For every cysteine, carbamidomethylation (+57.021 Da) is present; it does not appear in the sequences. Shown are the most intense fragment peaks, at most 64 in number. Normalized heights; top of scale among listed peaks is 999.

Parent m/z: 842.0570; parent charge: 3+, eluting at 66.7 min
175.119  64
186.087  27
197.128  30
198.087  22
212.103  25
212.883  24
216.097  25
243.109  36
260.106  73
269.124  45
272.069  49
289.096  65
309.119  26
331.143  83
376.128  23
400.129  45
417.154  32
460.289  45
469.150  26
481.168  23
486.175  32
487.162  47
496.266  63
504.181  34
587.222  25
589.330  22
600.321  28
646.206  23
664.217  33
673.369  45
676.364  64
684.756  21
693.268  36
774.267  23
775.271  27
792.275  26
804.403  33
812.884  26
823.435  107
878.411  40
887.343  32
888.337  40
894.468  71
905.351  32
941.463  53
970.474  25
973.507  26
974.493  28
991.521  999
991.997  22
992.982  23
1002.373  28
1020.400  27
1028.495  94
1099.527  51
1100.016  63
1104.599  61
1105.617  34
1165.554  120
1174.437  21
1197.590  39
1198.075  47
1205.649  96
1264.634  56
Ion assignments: y1 +R = 175.119 | y4 +ATL = 460.289 | y5 +E = 589.330 | y6 +S = 676.364 | y7 +F = 823.435 | y8 +A = 894.468 | y9 +P = 991.521 | y9^2 = 496.266 | y10 +I = 1104.599 | y11 +T = 1205.649 | b2 +QC = 289.096 | b3 +Q = 417.154 | b4 +S = 504.181 | b5 +C = 664.217 | b6 +Q = 792.275 | b7 +L = 905.351 | b8 +D = 1020.400 | y9-H2O = 973.507 | y9-NH3 = 974.493 | b2-NH3 = 272.069 | b3-NH3 = 400.129 | b4-H2O = 486.175 | b4-NH3 = 487.162 | b5-H2O = 646.206 | b6-H2O = 774.267 | b7-H2O = 887.343 | b7-NH3 = 888.337 | b8-H2O = 1002.373 | b10-NH3 = 1174.437 | GQ internal = 186.087 | QS-H2O internal = 198.087 | QS internal = 216.097 | CQS internal = 376.128
Rank 1: QCQSCQLDNGQTIPAFSEATLR
Estimated probability: 0.99
Alternative assignments: none
Elemental formula: C103H166N32O38S2 | Monoisotopic mass: 2523.1482 Da | Bonds covered: 16 of 21 | Protein match: Uncharacterized protein (DPMN_031324, A0A9D4RH80) | Position in protein: 623-644 | Protein's organism: Dreissena polymorpha | Neutral mass: 2523.149 Da | Residues whose order the peaks leave open: Q1-C2, N9-Q11, A19-L21

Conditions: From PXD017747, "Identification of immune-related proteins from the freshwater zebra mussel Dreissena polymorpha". Taxon: Dreissena polymorpha. Protease for the digest: trypsin. Instrument used: Q Exactive HF.